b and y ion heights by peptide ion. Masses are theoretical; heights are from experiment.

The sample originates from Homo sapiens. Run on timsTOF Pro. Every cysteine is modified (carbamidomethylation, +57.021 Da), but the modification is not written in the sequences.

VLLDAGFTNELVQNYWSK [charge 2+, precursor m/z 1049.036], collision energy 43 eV
234.145 278 y2
326.244 555 b3
420.224 652 y3
441.271 513 b4
512.308 791 b5
569.329 777 b6
583.287 333 y4
697.330 541 y5
716.398 527 b7
817.445 694 b8
825.389 486 y6
924.457 125 y7
931.488 333 b9
1037.542 999 y8
1060.531 291 b10
1272.683 264 b12
1280.627 611 y10
1381.675 680 y11
1400.742 347 b13
1528.743 264 y12
1585.765 555 y13
1656.802 569 y14

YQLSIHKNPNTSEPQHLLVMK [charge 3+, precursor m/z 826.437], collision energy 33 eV
292.129 311 b2
377.222 143 y3
405.213 169 b3
483.284 856 y8++
490.306 324 y4
492.245 584 b4
547.805 765 y9++
598.315 661 b10++
603.390 506 y5
605.329 117 b5
648.838 350 b11++
692.354 636 b12++
747.393 571 y13++
756.876 389 b13++
870.483 130 b7
936.991 597 y16++
965.560 843 y8
984.526 117 b8
994.503 934 b17++
1037.049 999 y18++
1051.045 700 b18++
1093.591 519 y19++
1094.603 441 y9
1100.579 117 b19++
1166.099 519 b20++
1181.635 532 y10
1195.622 143 b10
1493.778 376 y13
1512.744 117 b13

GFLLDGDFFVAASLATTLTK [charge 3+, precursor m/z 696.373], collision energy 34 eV
318.181 720 b3
431.265 999 b4
462.292 232 y4
563.340 430 y5
634.377 651 y6
718.341 244 b7
747.461 430 y7
834.493 105 y8
865.409 558 b8
905.530 244 y9
976.567 360 y10
1075.636 116 y11